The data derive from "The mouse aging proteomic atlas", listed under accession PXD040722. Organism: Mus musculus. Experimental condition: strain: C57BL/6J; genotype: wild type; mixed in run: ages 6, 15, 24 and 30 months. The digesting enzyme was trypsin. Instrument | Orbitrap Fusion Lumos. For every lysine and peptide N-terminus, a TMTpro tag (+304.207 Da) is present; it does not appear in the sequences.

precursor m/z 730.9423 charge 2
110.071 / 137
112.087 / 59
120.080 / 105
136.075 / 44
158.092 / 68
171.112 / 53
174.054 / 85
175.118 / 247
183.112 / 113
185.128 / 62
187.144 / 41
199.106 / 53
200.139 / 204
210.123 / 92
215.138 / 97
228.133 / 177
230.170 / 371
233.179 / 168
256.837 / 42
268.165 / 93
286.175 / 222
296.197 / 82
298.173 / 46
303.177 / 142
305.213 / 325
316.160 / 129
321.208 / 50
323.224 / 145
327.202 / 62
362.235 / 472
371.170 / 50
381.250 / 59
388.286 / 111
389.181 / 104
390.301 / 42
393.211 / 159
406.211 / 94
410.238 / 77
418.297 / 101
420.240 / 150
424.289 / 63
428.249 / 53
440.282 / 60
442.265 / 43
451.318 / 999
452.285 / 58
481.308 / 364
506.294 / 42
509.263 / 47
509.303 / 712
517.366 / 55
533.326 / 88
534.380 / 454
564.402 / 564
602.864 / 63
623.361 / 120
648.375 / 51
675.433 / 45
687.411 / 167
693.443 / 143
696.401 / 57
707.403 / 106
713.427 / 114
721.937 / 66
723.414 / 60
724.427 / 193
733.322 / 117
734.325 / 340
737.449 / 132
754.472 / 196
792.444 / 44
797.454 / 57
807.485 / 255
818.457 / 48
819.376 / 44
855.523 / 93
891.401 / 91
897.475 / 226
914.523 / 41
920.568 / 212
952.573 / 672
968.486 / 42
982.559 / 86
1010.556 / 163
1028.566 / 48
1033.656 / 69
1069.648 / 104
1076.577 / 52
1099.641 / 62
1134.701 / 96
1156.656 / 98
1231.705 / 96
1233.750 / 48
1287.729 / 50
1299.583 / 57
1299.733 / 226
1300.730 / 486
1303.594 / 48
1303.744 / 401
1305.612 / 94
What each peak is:
120.080 → imm. F
305.213 → whole tag
362.235 → b1
371.170 → int(PTW(+3.99)-H2O)
389.181 → int(PTW(+3.99))
451.318 → y1
481.308 → a2
509.303 → b2
564.402 → y2
707.403 → b4
721.937 → p-H2O++
737.449 → y3-NH3
754.472 → y3
855.523 → y4
897.475 → b5
952.573 → y5
982.559 → a6
1010.556 → b6
1099.641 → y6
Candidate sequences:
#1 GFPTW(+3.99)LK - highly likely
Modified residues: oxidation to kynurenine on W5
Chemical formula: C58[13C]14H111N11[15N]4O16
Calculated mass: 1459.8684 Da
Cleavages seen: 6 of 6
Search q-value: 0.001
Protein's organism: Mus musculus
Observed mass: 1459.870 Da